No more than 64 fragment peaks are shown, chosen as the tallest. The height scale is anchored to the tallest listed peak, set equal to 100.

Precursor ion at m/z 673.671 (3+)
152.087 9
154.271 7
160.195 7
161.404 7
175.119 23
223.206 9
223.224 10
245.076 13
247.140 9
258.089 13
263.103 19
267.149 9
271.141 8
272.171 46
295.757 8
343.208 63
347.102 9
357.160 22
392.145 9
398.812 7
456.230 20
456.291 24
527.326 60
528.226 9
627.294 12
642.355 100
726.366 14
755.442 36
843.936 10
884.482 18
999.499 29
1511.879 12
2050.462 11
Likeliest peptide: QAAPC(+57.02)VVFFDELDAIAPR - firm
PTMs: carbamidomethylation on C5
Molecular formula: C91H139N23O27S
Share of listed intensity explained: 82%
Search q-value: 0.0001
Species: Nitrososphaera viennensis
Order not fixed by the main ion series: Q1-A3, P4-C5
Fragment annotation:
mz,ion
642.36,y(6)
343.21,y(3)
527.33,y(5)
272.17,y(2)
755.44,y(7)
999.50,y(9)
456.29,y(4)
175.12,y(1)
357.16,internal PC(+57.02)V
456.23,internal PC(+57.02)VV
263.10,internal FD
884.48,y(8)
726.37,b(7)
245.08,internal DE
258.09,internal PC(+57.02)
627.29,b(6)
392.15,internal FDE
528.23,b(5)
271.14,b(3)

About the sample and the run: Organism: Nitrososphaera viennensis EN76. The sample: strain: EN76; material: cells; treatment: copper limitation (TETA chelator); time: 13 days; extract: TRIzol protein extract. Proteins were digested with trypsin. Tandem mass spectra were obtained on Q Exactive Plus. Fragments with a clear isotope pattern were recalculated as singly charged ions.